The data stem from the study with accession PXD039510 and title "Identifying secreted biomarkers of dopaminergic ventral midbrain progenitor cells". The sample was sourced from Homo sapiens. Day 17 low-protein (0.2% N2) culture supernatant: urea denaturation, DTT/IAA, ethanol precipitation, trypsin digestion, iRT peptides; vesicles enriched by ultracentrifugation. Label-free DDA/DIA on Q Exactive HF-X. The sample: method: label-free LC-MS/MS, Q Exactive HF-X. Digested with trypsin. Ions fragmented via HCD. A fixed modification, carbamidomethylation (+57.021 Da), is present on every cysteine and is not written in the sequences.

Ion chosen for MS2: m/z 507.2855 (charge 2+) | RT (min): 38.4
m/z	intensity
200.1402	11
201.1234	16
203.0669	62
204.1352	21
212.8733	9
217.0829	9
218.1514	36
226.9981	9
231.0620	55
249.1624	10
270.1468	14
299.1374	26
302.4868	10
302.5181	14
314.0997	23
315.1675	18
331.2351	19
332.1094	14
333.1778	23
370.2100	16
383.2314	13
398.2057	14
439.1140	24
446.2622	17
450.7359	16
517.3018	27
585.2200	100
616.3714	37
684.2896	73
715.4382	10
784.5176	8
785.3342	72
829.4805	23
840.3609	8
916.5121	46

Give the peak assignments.
204.14  y2 +GK
333.18  y3 +E
446.26  y4 +I
517.30  y5 +A
616.37  y6 +V
715.44  y7 +V
829.48  y8 +N
916.51  y9 +S
299.14  b3 +PSN
398.21  b4 +V
315.17  y3-H2O
370.21  a4

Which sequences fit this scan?
PSNVVAIEGK, 99%

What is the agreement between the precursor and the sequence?
The calculated m/z is 507.2849, so the error is +1.1 ppm.

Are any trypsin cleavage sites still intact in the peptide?
No.

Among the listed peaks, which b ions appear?
b3 and b4.